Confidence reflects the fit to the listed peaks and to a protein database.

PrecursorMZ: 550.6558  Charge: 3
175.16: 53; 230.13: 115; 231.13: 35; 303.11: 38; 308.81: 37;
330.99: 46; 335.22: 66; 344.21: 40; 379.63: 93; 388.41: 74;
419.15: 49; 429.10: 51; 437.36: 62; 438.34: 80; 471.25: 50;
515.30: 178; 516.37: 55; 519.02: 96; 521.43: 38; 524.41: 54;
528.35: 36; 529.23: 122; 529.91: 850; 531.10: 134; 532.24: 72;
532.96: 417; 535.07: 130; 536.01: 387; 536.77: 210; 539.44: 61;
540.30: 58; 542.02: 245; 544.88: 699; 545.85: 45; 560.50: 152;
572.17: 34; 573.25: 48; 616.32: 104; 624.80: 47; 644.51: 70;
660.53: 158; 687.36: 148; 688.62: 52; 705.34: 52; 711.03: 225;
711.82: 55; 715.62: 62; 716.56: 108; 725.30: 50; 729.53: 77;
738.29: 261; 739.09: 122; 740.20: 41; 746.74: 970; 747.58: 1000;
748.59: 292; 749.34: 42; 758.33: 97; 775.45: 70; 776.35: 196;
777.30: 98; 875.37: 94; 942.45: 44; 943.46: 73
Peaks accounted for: 175.16: y1; 515.30: y2-NH3; 516.37: y2-NH3 iso1; 544.88: p-H2O^3; 560.50: y9^2; 624.80: y10^2; 660.53: y11^2; 687.36: b5-H2O or y4-NH3; 705.34: b5; 738.29: b11^2; 758.33: b6-H2O or y5-NH3; 775.45: y5; 776.35: b6; 777.30: b6 iso1; 875.37: b7
Putative peptide: [+229.1629]-TAESSAVAATK[+229.1629]R [99%]
Chemical formula: C64[13C]8H126N18[15N]2O23
Precursor error: -3.5 ppm
Neutral mass: 1648.946 Da

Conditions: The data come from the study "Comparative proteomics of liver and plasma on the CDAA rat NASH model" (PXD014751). The sample is from Rattus norvegicus. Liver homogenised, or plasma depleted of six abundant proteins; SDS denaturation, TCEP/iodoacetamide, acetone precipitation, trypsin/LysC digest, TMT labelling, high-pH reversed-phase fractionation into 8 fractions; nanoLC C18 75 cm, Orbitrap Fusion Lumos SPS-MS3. Recorded for this sample: strain: Han Wistar (RjHan:WI); time: 12 weeks on diet; diet: CDAA and CSAA animals mixed in one TMT plex. Enzymatic digestion was performed using trypsin. Measured on Orbitrap Fusion Lumos (CID). Fragments were measured at unit resolution, so match them within 0.5 m/z.